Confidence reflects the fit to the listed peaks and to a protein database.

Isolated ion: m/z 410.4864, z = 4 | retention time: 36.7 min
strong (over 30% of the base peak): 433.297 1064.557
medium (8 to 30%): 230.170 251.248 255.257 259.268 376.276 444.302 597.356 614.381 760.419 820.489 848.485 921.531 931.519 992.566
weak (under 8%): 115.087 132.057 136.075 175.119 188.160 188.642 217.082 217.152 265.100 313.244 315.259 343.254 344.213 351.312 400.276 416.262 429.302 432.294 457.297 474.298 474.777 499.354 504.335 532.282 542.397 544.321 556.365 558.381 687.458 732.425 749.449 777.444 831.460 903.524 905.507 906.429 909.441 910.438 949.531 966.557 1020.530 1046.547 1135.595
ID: [TMT6plex]-IRDYATDAAGK[TMT6plex]
Confidence: high, 99%
Modifications: a TMT 6/10/11-plex tag on the N-terminus and a TMT 6/10/11-plex tag on K11
Precursor mass error: +1.4 ppm
Intensity explained: 66%
Cleavages seen: 10 of 10
Protein match: Uncharacterized protein (KIW84_040763, A0A9D5AKI1)
Taxon: Pisum sativum
Measured neutral mass: 1637.916 Da
Residues the ladder does not order: none
Identified fragments: {"y1": 376.276, "y1 2+": 188.642, "y2": 433.297, "y2 2+": 217.152, "y3": 504.335, "b1": 343.254, "b2": 499.354, "b3": 614.381, "b4": 777.444, "b5": 848.485, "b6": 949.531, "b7": 1064.557, "b8": 1135.595, "b3-NH3": 597.356, "b4-NH3": 760.419, "b5-NH3": 831.460, "b6-H2O": 931.519, "b7-H2O": 1046.547, "a1": 315.259, "a4": 749.449, "a5": 820.489, "a6": 921.531, "int. TD": 217.082, "immonium Y": 136.075, "tag ion": 230.170}

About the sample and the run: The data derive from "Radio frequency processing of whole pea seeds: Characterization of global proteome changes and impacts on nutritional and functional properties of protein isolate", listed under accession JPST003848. The origin of the sample is Lathyrus oleraceus subsp. oleraceus. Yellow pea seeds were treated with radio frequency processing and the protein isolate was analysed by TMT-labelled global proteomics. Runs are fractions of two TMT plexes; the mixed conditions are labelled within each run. The sample: material: seed protein isolate. Proteins were proteolysed with trypsin. What were the spectra measured on? Q Exactive.